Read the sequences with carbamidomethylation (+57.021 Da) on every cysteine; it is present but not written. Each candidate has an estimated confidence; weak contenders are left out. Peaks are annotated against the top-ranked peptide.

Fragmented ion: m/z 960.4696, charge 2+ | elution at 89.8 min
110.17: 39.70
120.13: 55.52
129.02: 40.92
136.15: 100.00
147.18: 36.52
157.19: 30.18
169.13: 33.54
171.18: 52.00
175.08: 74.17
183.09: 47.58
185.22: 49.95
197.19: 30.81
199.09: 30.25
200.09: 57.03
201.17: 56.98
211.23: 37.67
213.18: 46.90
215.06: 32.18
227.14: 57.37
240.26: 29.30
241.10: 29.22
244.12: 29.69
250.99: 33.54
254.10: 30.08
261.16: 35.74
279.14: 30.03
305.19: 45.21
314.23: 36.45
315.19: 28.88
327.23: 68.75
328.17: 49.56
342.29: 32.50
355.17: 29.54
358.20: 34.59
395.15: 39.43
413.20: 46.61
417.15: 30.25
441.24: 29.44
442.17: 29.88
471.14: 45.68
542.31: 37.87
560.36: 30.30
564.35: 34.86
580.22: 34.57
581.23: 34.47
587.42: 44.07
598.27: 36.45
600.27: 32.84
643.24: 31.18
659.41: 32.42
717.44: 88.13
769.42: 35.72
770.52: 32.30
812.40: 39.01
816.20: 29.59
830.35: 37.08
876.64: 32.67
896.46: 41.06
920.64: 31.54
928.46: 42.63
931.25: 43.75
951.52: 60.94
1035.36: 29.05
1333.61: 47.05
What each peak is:
129.02	y1-H2O
136.15	imm. Y
147.18	y1
250.99	a2
261.16	b2-H2O
279.14	b2
305.19	y3
442.17	b3
598.27	b5-H2O
717.44	y7
830.35	y8
931.25	y9
951.52	p-H2O++
Best hit: DYYSSLM(+15.99)LTLPDSITGK
Certainty: near certain, 99%
Other candidates: none close
Modifications: oxidation on M7
Calculated monoisotopic mass: 1918.9234 Da
Precursor error: +0.7 ppm
Explained intensity: 24%
Bonds covered: 7 of 16
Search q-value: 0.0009
Source protein: Virion structural protein (SPN3US_0171, G5DER4)
Protein positions: 211-227
Species: Salmonella phage
Observed mass: 1918.925 Da
Residues the ladder does not order: D1-Y2, S4-L8, P11-I14, T15-G16

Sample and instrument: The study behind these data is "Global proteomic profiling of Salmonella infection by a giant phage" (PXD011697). Sample from Salmonella phage SPN3US. The peptides result from digestion with trypsin. The instrument used was Orbitrap Fusion Lumos. Low-resolution MS/MS; allow 0.5 m/z on fragment masses.